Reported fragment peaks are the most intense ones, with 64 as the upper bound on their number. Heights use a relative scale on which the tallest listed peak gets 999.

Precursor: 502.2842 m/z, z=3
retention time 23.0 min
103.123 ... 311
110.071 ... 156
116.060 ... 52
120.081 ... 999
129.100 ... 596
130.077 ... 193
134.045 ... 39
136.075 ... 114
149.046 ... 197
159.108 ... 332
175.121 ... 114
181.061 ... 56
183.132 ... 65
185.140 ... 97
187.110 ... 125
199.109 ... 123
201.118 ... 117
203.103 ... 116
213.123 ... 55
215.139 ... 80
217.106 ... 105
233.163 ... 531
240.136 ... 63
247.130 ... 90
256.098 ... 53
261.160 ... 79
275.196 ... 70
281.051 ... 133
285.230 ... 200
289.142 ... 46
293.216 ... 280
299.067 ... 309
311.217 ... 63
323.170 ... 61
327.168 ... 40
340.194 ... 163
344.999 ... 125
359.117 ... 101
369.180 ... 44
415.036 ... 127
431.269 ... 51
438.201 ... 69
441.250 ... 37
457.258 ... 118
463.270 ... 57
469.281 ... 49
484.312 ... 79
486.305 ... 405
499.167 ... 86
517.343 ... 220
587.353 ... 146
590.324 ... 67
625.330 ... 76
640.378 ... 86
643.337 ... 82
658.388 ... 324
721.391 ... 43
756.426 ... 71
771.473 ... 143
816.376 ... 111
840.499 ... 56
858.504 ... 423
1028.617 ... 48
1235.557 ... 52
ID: FIESGISIATPNKK
Reliability: 99%
Other candidates: none close
Mods: none; Theoretical neutral mass: 1503.8297 Da; Precursor mass error: +0.7 ppm; Intensity explained: 35%; Bonds covered: 7 of 13; Measured neutral mass: 1503.831 Da
Annotated peaks: 120.081 = F immonium, 233.163 = a2+, 261.160 = b2+, 469.281 = y4-NH3+, 486.305 = y4+, 587.353 = y5+, 640.378 = y6-H2O+, 658.388 = y6+, 771.473 = y7+, 840.499 = y8-H2O+, 858.504 = y8+, 1028.617 = y10+

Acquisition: The protease here was trypsin.